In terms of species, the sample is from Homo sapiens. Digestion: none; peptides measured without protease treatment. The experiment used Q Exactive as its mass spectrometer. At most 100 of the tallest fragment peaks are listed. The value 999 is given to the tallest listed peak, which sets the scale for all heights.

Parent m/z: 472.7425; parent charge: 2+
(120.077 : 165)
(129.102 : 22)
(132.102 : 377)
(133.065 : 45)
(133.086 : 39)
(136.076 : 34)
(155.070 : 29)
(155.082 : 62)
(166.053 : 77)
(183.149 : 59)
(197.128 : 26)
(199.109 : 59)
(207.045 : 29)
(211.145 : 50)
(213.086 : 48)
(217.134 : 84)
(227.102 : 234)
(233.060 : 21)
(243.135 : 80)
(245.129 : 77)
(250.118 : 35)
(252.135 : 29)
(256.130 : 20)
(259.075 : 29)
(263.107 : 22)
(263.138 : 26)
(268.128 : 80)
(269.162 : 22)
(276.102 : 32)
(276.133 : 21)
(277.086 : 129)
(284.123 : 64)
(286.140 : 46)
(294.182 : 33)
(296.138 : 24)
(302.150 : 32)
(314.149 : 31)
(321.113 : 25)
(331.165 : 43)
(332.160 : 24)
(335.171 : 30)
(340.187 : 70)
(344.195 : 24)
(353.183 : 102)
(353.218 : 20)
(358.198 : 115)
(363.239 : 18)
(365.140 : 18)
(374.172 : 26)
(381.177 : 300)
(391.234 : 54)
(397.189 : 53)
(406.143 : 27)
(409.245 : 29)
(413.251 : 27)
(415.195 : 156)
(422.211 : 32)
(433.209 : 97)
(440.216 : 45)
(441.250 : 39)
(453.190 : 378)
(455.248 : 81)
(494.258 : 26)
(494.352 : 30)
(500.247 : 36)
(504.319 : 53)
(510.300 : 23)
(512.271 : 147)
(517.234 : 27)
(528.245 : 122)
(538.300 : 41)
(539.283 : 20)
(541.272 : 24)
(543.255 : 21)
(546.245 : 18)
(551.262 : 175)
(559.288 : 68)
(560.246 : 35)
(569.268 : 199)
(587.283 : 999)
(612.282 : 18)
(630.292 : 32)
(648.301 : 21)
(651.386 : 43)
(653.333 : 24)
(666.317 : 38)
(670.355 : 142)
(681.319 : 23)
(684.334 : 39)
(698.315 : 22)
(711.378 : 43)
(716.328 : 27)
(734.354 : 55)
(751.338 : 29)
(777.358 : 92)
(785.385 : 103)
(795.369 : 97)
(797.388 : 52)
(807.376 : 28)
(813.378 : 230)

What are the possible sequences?
  FPSTPGPEL	0.98

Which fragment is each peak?
y1 +L	132.102
y3 +PE	358.198
y5 +PG	512.271
b2 +FP	245.129
b3 +S	332.160
b4 +T	433.209
b6 +PG	587.283
b7 +P	684.334
b8 +E	813.378
y2-H2O	243.135
y3-H2O	340.187
y5-H2O	494.258
b3-H2O	314.149
b4-H2O	415.195
b6-H2O	569.268
b8-H2O	795.369
a2	217.134
a6	559.288
a8	785.385
internal PGP	252.135
internal TPG	256.130
internal PST-H2O	268.128
internal GPE	284.123
internal PST	286.140
internal TPGP	353.183
internal PGPE	381.177
internal PSTPG	440.216

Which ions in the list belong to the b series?
b2, b3, b4, b6, b7 and b8.

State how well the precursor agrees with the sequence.
Since the calculated m/z is 472.7398, the error works out to +5.7 ppm.

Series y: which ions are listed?
y1, y3 and y5.